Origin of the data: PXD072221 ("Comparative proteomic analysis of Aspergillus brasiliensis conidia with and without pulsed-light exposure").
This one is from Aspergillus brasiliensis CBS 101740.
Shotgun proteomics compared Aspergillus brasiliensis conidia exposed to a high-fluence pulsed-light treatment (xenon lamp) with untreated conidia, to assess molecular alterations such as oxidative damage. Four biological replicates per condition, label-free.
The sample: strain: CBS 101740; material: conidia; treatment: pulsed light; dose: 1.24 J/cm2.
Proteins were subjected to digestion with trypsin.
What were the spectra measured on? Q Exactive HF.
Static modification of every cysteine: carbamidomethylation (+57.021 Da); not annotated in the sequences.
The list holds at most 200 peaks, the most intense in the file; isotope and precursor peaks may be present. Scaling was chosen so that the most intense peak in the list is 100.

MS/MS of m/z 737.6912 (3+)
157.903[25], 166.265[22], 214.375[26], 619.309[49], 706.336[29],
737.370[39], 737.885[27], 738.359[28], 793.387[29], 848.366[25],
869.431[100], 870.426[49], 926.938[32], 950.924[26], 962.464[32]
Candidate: GVMADPTTSEYEKEKLQER [tentative]
What each peak is: y14²⁺ at 869.431, y15²⁺ at 926.938, y16²⁺ at 962.464